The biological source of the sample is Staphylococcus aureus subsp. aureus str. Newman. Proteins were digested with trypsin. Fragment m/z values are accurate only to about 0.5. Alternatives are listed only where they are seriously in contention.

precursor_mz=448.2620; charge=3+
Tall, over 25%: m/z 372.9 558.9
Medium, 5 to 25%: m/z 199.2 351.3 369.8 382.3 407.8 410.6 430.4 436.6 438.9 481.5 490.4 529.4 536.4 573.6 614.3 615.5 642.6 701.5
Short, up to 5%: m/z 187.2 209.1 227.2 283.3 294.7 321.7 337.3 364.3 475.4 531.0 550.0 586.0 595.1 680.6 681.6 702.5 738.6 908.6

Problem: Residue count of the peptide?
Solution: Residue count: 12.

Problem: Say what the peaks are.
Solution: 283.3 is y3; 382.3 is y4; 529.4 is y5; 642.6 is y6; 908.6 is y8; 490.4 is y9^2; 558.9 is y10^2; 372.9 is y10^3; 615.5 is y11^2; 227.2 is b2; 701.5 is b6; 351.3 is b6^2; 407.8 is b7^2; 531.0 is b9^2; 595.1 is b11^2; 550.0 is y10-H2O^2; 586.0 is b11-H2O^2; 536.4 is a5; 702.5 is b6+i

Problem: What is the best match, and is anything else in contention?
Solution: ILHAEHIFVAGK[+8.0142] 99%

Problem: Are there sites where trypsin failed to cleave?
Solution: No site was missed.

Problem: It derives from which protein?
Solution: Uncharacterized protein (NWMN_0534, A0A0H3KB62), residues 33 to 44.

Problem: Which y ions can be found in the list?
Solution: y3, y4, y5, y6, y8, y9, y10 and y11.